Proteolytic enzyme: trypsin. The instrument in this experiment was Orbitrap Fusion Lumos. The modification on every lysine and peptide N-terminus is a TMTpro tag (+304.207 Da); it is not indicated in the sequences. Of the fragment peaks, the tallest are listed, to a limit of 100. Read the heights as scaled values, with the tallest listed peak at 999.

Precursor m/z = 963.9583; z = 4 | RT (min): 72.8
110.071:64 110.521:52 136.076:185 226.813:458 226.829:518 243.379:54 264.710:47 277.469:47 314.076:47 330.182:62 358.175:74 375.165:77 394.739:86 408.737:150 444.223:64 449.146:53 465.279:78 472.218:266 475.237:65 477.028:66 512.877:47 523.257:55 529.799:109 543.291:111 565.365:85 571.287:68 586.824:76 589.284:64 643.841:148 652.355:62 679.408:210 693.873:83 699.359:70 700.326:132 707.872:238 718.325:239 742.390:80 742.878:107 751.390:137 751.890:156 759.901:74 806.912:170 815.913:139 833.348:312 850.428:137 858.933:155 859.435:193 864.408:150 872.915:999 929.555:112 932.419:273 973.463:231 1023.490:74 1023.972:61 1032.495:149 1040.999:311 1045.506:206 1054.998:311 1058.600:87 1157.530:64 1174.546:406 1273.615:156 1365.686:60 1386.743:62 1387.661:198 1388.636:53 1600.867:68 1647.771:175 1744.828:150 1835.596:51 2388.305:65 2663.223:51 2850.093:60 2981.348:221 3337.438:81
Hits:
1) LFNHLENNQSQSN[Deamidated]GGYPPYNVELVDENHYR | 75%
2) LFNHLENNQSQ[Deamidated]SNGGYPPYNVELVDENHYR | 20%
Measured neutral mass: 3851.804 Da
Labelled peaks under the best match: [(110.071, "imm(H)"), (136.076, "imm(Y)"), (358.175, "internal YPP"), (375.165, "internal PYN"), (408.737, "b4^2"), (465.279, "b5^2"), (472.218, "internal PPYN"), (475.237, "y3"), (523.257, "y8^2"), (529.799, "b6^2"), (565.365, "b2"), (571.287, "internal PPYNV"), (586.824, "b7^2"), (589.284, "y4"), (643.841, "b8^2"), (679.408, "b3"), (699.359, "b9-NH3^2"), (700.326, "internal PPYNVE"), (707.872, "b9^2"), (718.325, "y5"), (742.390, "b10-H2O^2"), (742.878, "b10-NH3^2"), (751.390, "b10^2"), (751.890, "b10^2 iso1"), (806.912, "b11-NH3^2"), (833.348, "y6"), (850.428, "b12-NH3^2"), (858.933, "b12^2"), (859.435, "b12^2 iso1"), (864.408, "y14-NH3^2"), (872.915, "y14^2"), (929.555, "b5"), (932.419, "y7"), (973.463, "b15^2"), (1045.506, "y8"), (1054.998, "b16^2"), (1058.600, "b6"), (1157.530, "y9-NH3"), (1174.546, "y9"), (1273.615, "y10"), (1387.661, "y11"), (1647.771, "y13"), (1744.828, "y14")]